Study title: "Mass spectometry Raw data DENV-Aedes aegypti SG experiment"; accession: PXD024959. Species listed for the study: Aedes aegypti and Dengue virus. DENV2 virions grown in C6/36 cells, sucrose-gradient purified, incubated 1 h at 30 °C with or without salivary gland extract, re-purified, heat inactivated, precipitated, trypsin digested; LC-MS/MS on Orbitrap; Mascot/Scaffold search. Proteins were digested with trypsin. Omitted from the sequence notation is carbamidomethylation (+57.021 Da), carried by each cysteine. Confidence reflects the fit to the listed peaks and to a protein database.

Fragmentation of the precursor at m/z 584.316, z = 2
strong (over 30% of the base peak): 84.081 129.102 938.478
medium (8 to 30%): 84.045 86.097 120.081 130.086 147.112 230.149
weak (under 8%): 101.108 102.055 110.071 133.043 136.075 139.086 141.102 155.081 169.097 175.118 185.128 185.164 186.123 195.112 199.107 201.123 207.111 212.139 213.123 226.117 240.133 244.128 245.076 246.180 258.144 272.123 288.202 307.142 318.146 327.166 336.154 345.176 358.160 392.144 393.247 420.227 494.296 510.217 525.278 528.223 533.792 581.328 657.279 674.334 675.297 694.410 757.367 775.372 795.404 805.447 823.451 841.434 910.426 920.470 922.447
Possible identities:
- TKDELSTFVK, 0.99
Molecular formula: C52H86N12O18
Monoisotopic mass: 1166.6183 Da
Matched intensity: 81%
Cleavages seen: 9 of 9
Neutral mass: 1166.617 Da
Order not shown by the fragments: none
Peak annotations: 147.112: y1, 246.180: y2, 393.247: y3, 494.296: y4, 581.328: y5, 694.410: y6, 823.451: y7, 938.478: y8, 533.792: y9++, 230.149: b2, 345.176: b3, 674.334: b6, 922.447: b8, 129.102: y1-H2O, 130.086: y1-NH3, 805.447: y7-H2O, 920.470: y8-H2O, 525.278: y9-NH3++, 212.139: b2-H2O, 213.123: b2-NH3, 327.166: b3-H2O, 757.367: b7-H2O, 201.123: internal LS, 244.128: internal KD, 245.076: internal DE, 318.146: internal STF-H2O, 336.154: internal STF, 358.160: internal DEL, 84.045: E-H2O immonium, 84.081: K-NH3 immonium, 86.097: L/I immonium, 101.108: K immonium, 102.055: E immonium, 120.081: F immonium